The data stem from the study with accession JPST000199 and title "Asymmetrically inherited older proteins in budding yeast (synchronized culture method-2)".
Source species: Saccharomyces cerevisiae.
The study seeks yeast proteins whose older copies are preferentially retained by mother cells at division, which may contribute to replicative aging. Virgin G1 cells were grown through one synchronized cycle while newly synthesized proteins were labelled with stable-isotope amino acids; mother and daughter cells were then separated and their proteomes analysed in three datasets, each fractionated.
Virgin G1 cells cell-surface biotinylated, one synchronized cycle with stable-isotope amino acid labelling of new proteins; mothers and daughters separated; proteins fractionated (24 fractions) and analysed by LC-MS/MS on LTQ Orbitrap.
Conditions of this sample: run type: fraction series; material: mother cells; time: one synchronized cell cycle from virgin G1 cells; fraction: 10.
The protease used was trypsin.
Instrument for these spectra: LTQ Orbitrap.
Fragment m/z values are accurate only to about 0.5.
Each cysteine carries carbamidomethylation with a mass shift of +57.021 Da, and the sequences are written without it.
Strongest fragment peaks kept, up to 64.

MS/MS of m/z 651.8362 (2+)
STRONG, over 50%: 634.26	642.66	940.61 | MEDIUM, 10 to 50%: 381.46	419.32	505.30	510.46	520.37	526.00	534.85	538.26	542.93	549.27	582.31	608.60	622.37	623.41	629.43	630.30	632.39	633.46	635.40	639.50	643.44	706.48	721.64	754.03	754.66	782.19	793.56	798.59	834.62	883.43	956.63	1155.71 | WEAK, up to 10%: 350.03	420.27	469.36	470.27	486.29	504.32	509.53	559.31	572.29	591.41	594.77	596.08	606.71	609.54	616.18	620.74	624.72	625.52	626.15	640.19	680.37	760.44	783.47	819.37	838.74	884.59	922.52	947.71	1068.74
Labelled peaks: y3 at 381.46, y4 at 510.46, y5 at 623.41, y6 at 754.66, y7 at 940.61, y8 at 1068.74, y9 at 1155.71, b4 at 549.27, b5 at 680.37, b6 at 793.56, b7 at 922.52, p-H2O^2 at 642.66
Suggested sequence: FSQWMIESLR(+6) (prob. 99%)
Modified residues: a heavy SILAC label on R10 | Calculated mass: 1301.6534 Da | Mass error: +3.4 ppm | Explained intensity: 33% | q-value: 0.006 | From protein: SWI5-dependent HO expression protein 2 (SHE2, P36068) | Position in protein: 154-163 | Taxon: Saccharomyces cerevisiae | Observed mass: 1301.658 Da | Residues whose order the peaks leave open: S8-R10